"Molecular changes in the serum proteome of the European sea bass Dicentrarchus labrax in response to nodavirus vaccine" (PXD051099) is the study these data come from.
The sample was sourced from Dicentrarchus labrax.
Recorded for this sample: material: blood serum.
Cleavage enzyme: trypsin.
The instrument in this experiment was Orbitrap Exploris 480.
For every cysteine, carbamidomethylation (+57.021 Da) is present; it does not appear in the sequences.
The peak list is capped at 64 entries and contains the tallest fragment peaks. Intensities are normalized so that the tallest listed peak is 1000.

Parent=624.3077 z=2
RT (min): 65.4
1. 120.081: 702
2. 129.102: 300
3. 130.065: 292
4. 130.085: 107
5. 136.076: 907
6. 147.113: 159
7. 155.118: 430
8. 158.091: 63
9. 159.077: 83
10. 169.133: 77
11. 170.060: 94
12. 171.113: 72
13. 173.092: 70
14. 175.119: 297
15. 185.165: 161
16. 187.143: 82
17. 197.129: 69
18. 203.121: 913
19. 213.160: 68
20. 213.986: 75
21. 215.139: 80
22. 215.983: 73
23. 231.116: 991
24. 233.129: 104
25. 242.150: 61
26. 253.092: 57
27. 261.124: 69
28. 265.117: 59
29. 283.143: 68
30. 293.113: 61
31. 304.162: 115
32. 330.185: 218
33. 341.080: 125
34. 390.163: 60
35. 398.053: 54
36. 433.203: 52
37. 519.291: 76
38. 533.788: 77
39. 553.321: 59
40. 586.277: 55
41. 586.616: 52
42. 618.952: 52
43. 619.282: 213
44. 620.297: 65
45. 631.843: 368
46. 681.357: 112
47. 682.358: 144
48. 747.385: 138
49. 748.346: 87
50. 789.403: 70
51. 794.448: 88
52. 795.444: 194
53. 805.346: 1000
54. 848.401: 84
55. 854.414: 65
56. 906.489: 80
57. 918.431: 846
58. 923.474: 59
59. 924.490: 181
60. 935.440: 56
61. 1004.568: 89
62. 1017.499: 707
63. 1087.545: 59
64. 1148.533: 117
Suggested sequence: VMVLGEWEER (99%)
Formula: C55H86N14O17S | Calculated monoisotopic mass: 1246.6016 Da | Share of listed intensity explained: 47% | Bond coverage: 8 of 9 | From protein: thiopurine S-methyltransferase (LOC127357923, A0A8C4GSQ7) | Organism: Dicentrarchus labrax | Measured neutral mass: 1246.601 Da
Peak identities: 158.091: y1-17; 171.113: internal LG; 175.119: y1; 185.165: internal VL-28; 203.121: a2; 213.160: internal VL; 231.116: b2; 304.162: y2; 330.185: b3; 433.203: y3; 619.282: y4; 805.346: y6; 918.431: y7; 1017.499: y8; 1148.533: y9